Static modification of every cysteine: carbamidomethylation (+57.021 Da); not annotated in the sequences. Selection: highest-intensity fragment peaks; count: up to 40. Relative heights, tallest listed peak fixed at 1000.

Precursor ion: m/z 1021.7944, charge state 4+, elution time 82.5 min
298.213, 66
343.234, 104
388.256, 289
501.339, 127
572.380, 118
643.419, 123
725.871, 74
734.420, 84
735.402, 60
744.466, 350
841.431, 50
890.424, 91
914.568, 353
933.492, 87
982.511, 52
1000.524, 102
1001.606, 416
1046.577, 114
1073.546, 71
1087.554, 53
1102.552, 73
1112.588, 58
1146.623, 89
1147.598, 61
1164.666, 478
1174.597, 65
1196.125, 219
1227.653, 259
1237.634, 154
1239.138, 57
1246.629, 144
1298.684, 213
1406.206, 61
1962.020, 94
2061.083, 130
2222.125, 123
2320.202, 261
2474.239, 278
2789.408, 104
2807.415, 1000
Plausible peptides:
1. ALILHADHELNASTFTARVCVATLSDIYSGITAAIGALK	0.99
Formula: C181H295N49O56S | Monoisotopic mass: 4083.1463 Da | Error: +0.5 ppm | Share of listed intensity explained: 82% | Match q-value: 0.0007 | Neutral mass: 4083.148 Da
Matched peaks:
m/z 298.21: b3
m/z 388.26: y4
m/z 501.34: y5
m/z 572.38: y6
m/z 643.42: y7
m/z 734.42: b7
m/z 744.47: y8
m/z 914.57: y10
m/z 982.51: b9-H2O
m/z 1000.52: b9
m/z 1001.61: y11
m/z 1102.55: b20-NH3++
m/z 1164.67: y12
m/z 1196.13: b22++
m/z 1227.65: b11
m/z 1237.63: b23-H2O++
m/z 1246.63: b23++
m/z 1298.68: b12
m/z 1962.02: b18
m/z 2061.08: b19
m/z 2320.20: b21
m/z 2474.24: b23-H2O
m/z 2789.41: b26-H2O
m/z 2807.42: b26

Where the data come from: Proteomics-type runs of Bacillus samples. Experimental condition: organism: Bacillus sp. The protein sample was treated with trypsin for digestion.